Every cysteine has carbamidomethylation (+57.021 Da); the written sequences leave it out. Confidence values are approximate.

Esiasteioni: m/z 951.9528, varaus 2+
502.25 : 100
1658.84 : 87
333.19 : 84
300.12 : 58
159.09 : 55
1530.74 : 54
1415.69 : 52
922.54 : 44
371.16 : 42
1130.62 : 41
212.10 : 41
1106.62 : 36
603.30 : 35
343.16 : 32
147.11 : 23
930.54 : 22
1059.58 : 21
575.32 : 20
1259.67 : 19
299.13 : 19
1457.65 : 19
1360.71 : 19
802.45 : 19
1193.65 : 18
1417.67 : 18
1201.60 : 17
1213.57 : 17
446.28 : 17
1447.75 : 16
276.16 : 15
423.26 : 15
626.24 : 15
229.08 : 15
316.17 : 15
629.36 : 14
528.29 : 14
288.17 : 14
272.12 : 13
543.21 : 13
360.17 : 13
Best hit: [+42.0106]-SDPNSTEAEKNIEIWK, probability 99%
Calculated monoisotopic mass: 1901.9007 Da; Error: -5.1 ppm; Cleavages seen: 12 of 15; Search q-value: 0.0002; Observed mass: 1901.891 Da
Fragment matches: 147.11 y1, 159.09 imm. W, 212.10 int. PN, 299.13 int. PNS, 316.17 y2-NH3, 333.19 y2, 446.28 y3, 543.21 b5, 575.32 y4, 626.24 b6-H2O, 802.45 y6, 930.54 y7, 1059.58 y8, 1130.62 y9, 1259.67 y10, 1360.71 y11, 1447.75 y12, 1457.65 b13, 1658.84 y14

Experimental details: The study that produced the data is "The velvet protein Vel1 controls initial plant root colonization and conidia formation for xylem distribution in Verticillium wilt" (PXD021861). The sample was taken from Verticillium dahliae JR2. Mycelium grown 72 h in potato dextrose medium; lysate GFP-Trap pull-down, glycine elution, chloroform-methanol precipitation, RapiGest, trypsin digestion, StageTip cleanup; nanoLC on PepMap C18 50 cm column, Q Exactive HF, HCD, label-free quantification. Sample details: strain: JR2; material: mycelium; medium: potato dextrose medium; time: 72 h growth; extract: GFP-Trap affinity pull-down. Proteins were cut into peptides with trypsin. The instrument in this experiment was Q Exactive HF. The software merged each recognised isotope cluster into one peak at charge 1.